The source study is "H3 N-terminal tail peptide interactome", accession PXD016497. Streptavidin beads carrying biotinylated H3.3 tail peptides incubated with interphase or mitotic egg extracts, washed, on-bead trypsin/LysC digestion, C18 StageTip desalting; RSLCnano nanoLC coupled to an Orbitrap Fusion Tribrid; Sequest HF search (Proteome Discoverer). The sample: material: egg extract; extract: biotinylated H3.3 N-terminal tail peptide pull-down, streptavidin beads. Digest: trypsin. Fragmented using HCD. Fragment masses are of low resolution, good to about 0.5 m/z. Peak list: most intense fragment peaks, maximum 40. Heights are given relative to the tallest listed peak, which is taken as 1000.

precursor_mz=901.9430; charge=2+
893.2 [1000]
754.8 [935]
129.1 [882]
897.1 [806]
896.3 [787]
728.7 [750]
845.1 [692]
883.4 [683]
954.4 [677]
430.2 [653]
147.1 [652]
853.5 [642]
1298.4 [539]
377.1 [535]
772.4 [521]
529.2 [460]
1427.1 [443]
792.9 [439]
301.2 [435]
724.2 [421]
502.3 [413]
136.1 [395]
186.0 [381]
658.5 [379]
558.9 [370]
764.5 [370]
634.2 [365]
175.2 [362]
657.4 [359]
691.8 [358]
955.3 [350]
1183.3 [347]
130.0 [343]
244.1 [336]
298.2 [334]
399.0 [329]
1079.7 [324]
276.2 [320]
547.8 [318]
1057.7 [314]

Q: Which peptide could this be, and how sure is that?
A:
1) [Acetyl]-AALEERELSQEQTEK (prob. 0.99)

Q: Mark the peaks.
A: prec-H2O(2+) (893.2), y1-H2O (129.1), b8 (954.4), y1 (147.1), b11 (1298.4), y3 (377.1), b13(2+) (764.5), y5 (634.2), b8 M+1 (955.3), b3 (298.2), y2 (276.2)

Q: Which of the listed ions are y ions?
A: y1, y2, y3 and y5.

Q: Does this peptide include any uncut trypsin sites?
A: 1 missed, following R6.

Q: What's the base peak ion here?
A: m/z 893.2 represents prec-H2O(2+), namely the whole peptide after loss of water.

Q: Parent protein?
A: FAS-associated factor 2-A (faf2-a, Q6AZH6), residues 2 to 16 (shared; other genes: 1).